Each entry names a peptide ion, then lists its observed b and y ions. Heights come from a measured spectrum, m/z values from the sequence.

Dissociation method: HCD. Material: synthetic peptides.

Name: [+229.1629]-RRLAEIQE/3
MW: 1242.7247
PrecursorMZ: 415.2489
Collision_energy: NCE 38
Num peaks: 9
148.060 12 y(1)
271.690 3 b(2)++
328.232 2 b(3)++
363.750 11 b(4)++
386.271 1 b(1)
428.272 100 b(5)++
484.814 13 b(6)++
548.843 3 b(7)++
855.536 1 b(5)

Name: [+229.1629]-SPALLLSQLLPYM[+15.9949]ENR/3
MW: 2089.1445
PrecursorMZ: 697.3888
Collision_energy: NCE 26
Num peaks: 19
289.162 2 y(2)
413.182 24 y(6)++
418.204 2 y(3)
469.724 10 y(7)++
485.292 2 b(3)
565.240 2 y(4)
598.376 19 b(4)
711.460 44 b(5)
728.303 3 y(5)
824.544 17 b(6)
825.356 100 y(6)
911.576 6 b(7)
938.440 34 y(7)
1039.635 10 b(8)
1051.524 12 y(8)
1152.719 7 b(9)
1179.583 3 y(9)
1265.803 6 b(10)
1266.615 3 y(10)

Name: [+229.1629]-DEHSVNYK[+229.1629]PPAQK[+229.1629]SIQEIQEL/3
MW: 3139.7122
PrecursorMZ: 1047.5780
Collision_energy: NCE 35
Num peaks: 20
132.102 10 y(1)
345.197 67 b(1)
349.669 2 b(4)++
389.203 3 y(3)
456.225 3 b(6)++
474.240 38 b(2)
611.299 22 b(3)
698.331 26 b(4)
716.385 100 b(8)++
764.912 5 b(9)++
797.399 16 b(5)
848.957 3 b(11)++
855.485 5 y(13)++
911.442 26 b(6)
1074.505 20 b(7)
1191.673 4 b(15)++
1320.224 3 b(17)++
1431.763 12 b(8)
1612.911 3 y(12)
1709.964 11 y(13)

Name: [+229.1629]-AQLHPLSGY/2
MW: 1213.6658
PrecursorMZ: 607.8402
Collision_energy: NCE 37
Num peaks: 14
182.081 12 y(1)
239.103 5 y(2)
301.207 8 b(1)
326.135 7 y(3)
340.208 52 b(4)++
388.734 11 b(5)++
429.266 54 b(2)
439.219 3 y(4)
445.276 6 b(6)++
488.793 3 b(7)++
517.303 2 b(8)++
536.271 15 y(5)
542.350 100 b(3)
679.409 75 b(4)

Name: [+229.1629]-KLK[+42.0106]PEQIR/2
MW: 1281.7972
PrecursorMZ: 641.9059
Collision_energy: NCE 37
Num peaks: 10
175.119 88 y(1)
288.203 11 y(2)
416.262 58 y(3)
471.349 30 b(2)
498.308 5 b(6)++
641.455 100 b(3)
812.462 10 y(6)
867.550 20 b(5)
925.547 4 y(7)
995.609 17 b(6)

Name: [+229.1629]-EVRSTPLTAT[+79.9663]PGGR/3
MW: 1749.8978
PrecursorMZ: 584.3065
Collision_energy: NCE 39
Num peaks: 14
175.119 20 y(1)
193.611 2 y(4)++
232.140 4 y(2)
289.162 3 y(3)
307.695 12 b(3)++
351.211 4 b(4)++
359.213 11 b(1)
386.215 100 y(4)
401.735 6 b(5)++
450.261 2 b(6)++
458.281 4 b(2)
506.803 12 b(7)++
557.327 20 b(8)++
592.845 8 b(9)++

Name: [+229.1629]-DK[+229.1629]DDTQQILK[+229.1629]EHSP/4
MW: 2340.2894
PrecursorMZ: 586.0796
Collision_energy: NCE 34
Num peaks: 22
116.071 16 y(1)
203.103 24 y(2)
340.162 4 y(3)
345.197 8 b(1)
351.731 3 b(2)++
409.245 20 b(3)++
466.758 49 b(4)++
469.204 1 y(4)
470.277 3 y(6)++
517.282 28 b(5)++
581.311 70 b(6)++
625.038 50 b(10)+++
645.341 80 b(7)++
666.374 1 y(13)+++
668.052 100 b(11)+++
701.883 25 b(8)++
705.401 3 y(10)++
713.739 13 b(12)+++
742.749 5 b(13)+++
758.425 5 b(9)++
826.462 5 y(5)
939.546 5 y(6)

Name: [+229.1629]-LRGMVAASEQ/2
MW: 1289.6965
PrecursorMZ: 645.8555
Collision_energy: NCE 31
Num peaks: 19
147.076 65 y(1)
276.119 5 y(2)
343.254 2 b(1)
363.151 8 y(3)
393.747 8 b(5)++
429.265 16 b(6)++
434.188 2 y(4)
464.784 26 b(7)++
499.355 2 b(2)
505.225 4 y(5)
508.300 34 b(8)++
572.821 100 b(9)++
687.417 42 b(4)
786.486 19 b(5)
857.523 18 b(6)
928.560 30 b(7)
948.457 2 y(9)
1015.592 18 b(8)
1144.635 28 b(9)

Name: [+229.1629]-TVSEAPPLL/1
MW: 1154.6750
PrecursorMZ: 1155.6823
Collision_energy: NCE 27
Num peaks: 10
331.218 3 b(1)
342.239 2 y(3)
430.286 8 b(2)
439.292 51 y(4)
510.329 1 y(5)
517.318 5 b(3)
646.361 30 b(4)
717.398 100 b(5)
814.451 10 b(6)
1024.588 7 b(8)

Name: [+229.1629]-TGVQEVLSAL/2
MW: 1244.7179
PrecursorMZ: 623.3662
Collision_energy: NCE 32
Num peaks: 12
132.102 8 y(1)
203.139 12 y(2)
290.171 6 y(3)
388.239 1 b(2)
403.255 2 y(4)
487.308 16 b(3)
615.366 21 b(4)
744.409 100 b(5)
843.477 62 b(6)
956.561 21 b(7)
1043.593 8 b(8)
1114.631 1 b(9)